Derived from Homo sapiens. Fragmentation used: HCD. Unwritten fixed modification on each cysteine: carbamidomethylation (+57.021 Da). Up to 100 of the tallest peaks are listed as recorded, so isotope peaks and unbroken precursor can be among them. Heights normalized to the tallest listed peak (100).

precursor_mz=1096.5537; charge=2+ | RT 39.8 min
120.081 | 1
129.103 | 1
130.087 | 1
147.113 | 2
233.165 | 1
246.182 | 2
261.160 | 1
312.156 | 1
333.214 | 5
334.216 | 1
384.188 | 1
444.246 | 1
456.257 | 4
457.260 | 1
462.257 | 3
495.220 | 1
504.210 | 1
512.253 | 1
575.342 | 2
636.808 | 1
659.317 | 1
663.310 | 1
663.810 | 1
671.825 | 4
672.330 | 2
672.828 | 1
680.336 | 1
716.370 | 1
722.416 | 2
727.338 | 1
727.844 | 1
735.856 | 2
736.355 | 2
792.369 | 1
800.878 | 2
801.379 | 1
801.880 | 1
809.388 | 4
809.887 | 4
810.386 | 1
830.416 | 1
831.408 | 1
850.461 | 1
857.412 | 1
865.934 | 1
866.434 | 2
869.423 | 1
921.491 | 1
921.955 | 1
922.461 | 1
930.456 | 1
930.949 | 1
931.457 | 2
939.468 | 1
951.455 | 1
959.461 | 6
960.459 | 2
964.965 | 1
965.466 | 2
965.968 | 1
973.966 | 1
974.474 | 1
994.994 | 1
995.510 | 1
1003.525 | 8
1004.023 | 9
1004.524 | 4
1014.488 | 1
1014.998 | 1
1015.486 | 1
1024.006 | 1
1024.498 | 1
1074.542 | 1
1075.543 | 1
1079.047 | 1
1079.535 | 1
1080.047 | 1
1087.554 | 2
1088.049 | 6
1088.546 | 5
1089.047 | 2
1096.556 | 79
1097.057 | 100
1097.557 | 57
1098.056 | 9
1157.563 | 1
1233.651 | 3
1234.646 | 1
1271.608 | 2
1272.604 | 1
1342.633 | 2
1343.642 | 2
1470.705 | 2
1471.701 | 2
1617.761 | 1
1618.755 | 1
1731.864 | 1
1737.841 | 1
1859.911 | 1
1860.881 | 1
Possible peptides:
  GELRPYNEPTNAQFLESVK, probability 99%
Modified residues: none
Theoretical neutral mass: 2191.0909 Da
Precursor mass error: +0.9 ppm
Matched intensity: 96%
From protein: UBX domain-containing protein 2B (UBXN2B, Q14CS0)
Position in protein: 158-176
Taxon: Homo sapiens
Peak annotations:
* 147.113 = y1
* 246.182 = y2
* 333.214 = y3
* 462.257 = y4
* 575.342 = y5
* 722.416 = y6
* 850.461 = y7
* 921.491 = y8
* 1233.651 = y11
* 1003.525 = y17(2+)
* 456.257 = b4
* 716.370 = b6
* 830.416 = b7
* 959.461 = b8
* 1157.563 = b10
* 1271.608 = b11
* 1342.633 = b12
* 671.825 = b12(2+)
* 1470.705 = b13
* 735.856 = b13(2+)
* 1617.761 = b14
* 809.388 = b14(2+)
* 865.934 = b15(2+)
* 1859.911 = b16
* 930.456 = b16(2+)
* 973.966 = b17(2+)
* 129.103 = y1-H2O
* 130.087 = y1-NH3
* 444.246 = y4-H2O
* 994.994 = y17-NH3(2+)
* 663.310 = b12-NH3(2+)
* 727.338 = b13-NH3(2+)
* 800.878 = b14-NH3(2+)
* 857.412 = b15-NH3(2+)
* 964.965 = b17-H2O(2+)
* 965.466 = b17-NH3(2+)
* 1014.488 = b18-H2O(2+)
* 1087.554 = precursor-H2O(2+)
* 1088.049 = precursor-NH3(2+)
* 1096.556 = precursor(2+)
* 233.165 = internal FL-CO
* 261.160 = internal FL
* 384.188 = internal PTNA
* 504.210 = internal PYNE
* 659.317 = internal PTNAQF
* 120.081 = immonium F
* 334.216 = y3 iso1
* 457.260 = b4 iso1
* 663.810 = b12-NH3(2+) iso1
* 672.330 = b12(2+) iso1
* 672.828 = b12(2+) iso2
* 727.844 = b13-NH3(2+) iso1
* 736.355 = b13(2+) iso1
* 801.379 = b14-NH3(2+) iso1
* 801.880 = b14-NH3(2+) iso2
* 809.887 = b14(2+) iso1
* 810.386 = b14(2+) iso2
* 866.434 = b15(2+) iso1
* 960.459 = b8 iso1
* 965.968 = b17-NH3(2+) iso1
* 974.474 = b17(2+) iso1
* 1004.023 = y17(2+) iso1
* 1004.524 = y17(2+) iso2
* 1014.998 = b18-H2O(2+) iso1
* 1088.546 = precursor-NH3(2+) iso1
* 1089.047 = precursor-NH3(2+) iso2
* 1097.057 = precursor(2+) iso1
* 1097.557 = precursor(2+) iso2
* 1098.056 = precursor(2+) iso3
* 1234.646 = y11 iso1
* 1272.604 = b11 iso1
* 1343.642 = b12 iso1
* 1471.701 = b13 iso1
* 1618.755 = b14 iso1